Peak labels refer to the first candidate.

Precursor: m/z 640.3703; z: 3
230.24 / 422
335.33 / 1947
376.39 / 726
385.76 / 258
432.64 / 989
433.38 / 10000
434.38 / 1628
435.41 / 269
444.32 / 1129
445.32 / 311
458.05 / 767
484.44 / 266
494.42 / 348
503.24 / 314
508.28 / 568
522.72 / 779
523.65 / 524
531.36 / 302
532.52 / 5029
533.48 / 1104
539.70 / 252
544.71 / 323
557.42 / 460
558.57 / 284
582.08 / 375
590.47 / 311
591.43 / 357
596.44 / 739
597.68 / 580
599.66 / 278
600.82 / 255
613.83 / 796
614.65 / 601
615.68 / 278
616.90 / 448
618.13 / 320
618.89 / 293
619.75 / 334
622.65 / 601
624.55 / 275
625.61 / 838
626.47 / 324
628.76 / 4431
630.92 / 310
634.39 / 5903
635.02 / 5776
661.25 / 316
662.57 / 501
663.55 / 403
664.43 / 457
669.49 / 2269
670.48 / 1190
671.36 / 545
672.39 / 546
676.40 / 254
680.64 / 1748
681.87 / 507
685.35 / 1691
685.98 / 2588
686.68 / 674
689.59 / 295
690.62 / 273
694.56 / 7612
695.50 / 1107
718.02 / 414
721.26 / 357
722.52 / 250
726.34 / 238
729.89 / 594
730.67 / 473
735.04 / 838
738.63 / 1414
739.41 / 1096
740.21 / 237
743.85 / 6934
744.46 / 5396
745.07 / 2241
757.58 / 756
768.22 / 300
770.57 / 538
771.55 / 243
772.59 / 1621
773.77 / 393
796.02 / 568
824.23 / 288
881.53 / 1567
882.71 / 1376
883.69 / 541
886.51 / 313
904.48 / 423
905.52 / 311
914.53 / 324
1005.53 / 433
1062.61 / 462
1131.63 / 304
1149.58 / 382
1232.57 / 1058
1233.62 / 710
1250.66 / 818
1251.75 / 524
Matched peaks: {"335.33": "y4 2+", "376.39": "y1", "433.38": "y2", "434.38": "y2 M+1", "444.32": "b2", "445.32": "b2 M+1", "532.52": "y3", "533.48": "y3 M+1", "557.42": "b3", "625.61": "y10 2+", "634.39": "prec-H2O 3+", "669.49": "y4", "685.35": "b11-H2O 2+", "694.56": "b11 2+", "735.04": "b12-H2O 2+", "738.63": "y12 2+", "743.85": "b12 2+", "757.58": "b5", "770.57": "y5", "771.55": "y5 M+1", "772.59": "b13 2+", "796.02": "y13 2+", "914.53": "y7", "1062.61": "b8", "1250.66": "b10", "1251.75": "b10 M+1"}
Top candidate: (+229.16)-VDLLSFTGSTHVGK(+229.16)
Estimated confidence: firm, 99%
Calculated monoisotopic mass: 1918.0930 Da | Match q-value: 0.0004 | Protein: aldehyde dehydrogenase (NAD(+)) (ALDH7A1, A0A671URL5) | Position in protein: 258-271 | Taxon: Sparus aurata | Order not shown by the fragments: F6-T7

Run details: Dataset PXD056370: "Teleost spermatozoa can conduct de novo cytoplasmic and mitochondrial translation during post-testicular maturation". Sample: Sparus aurata. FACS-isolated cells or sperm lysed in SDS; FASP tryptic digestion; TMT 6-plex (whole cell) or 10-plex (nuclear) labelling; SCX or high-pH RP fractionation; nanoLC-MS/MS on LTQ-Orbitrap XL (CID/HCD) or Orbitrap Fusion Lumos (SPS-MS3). The protease here was trypsin. The method of fragmentation was CID. Low-resolution MS/MS; allow 0.5 m/z on fragment masses.